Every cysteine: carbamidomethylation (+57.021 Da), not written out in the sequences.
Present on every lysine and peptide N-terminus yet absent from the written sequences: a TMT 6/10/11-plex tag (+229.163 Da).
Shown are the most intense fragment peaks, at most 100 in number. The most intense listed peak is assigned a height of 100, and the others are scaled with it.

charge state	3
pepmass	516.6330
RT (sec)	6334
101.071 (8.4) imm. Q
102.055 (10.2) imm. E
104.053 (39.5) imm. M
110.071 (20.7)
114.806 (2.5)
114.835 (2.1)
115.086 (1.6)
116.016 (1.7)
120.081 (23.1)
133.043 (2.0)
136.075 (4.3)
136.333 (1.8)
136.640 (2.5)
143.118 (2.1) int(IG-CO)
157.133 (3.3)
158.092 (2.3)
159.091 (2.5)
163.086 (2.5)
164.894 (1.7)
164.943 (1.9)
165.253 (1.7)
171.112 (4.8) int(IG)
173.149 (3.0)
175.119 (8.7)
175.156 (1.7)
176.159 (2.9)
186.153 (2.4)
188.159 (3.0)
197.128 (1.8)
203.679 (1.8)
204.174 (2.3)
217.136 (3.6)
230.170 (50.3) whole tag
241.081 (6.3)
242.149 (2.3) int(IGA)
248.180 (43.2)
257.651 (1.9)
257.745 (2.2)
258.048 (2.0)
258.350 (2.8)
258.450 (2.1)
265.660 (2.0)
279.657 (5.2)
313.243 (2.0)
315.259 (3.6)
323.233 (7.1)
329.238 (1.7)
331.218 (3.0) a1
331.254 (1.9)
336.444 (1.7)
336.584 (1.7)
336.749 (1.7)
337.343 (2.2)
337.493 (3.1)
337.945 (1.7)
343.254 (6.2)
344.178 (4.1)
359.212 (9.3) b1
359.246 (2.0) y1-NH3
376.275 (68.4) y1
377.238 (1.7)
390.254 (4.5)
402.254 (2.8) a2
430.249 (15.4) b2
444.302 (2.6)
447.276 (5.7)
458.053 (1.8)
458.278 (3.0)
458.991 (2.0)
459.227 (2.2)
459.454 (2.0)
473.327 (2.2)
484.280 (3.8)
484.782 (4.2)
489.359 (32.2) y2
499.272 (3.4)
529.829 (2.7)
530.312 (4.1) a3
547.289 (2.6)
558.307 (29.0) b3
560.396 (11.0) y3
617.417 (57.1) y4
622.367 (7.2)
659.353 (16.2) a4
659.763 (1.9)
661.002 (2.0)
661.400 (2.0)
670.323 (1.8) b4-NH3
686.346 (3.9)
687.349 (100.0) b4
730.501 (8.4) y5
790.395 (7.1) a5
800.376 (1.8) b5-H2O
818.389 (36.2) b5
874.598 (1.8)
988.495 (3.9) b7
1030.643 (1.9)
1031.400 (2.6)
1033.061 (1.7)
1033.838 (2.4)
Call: EAQEMIGALK
Estimated confidence: 99%
Not ruled out: none close
PTMs: only the fixed ones
Explained intensity: 65%
Bond coverage: 9 of 9
From protein: Cytospin-A (Specc1l, Q2KN98)
Position in protein: 530-539
Residues whose order the peaks leave open: none

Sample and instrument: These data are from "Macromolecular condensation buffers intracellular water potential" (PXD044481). The sample material stems from Mus musculus. Recorded for this sample: material: primary lung fibroblasts; tmt channels: control, hypoosmotic, hyperosmotic, low temperature, high temperature (duplicates) mixed in one run. Peptides were generated by digestion with trypsin. Mass spectrometer Q Exactive, fragmentation HCD.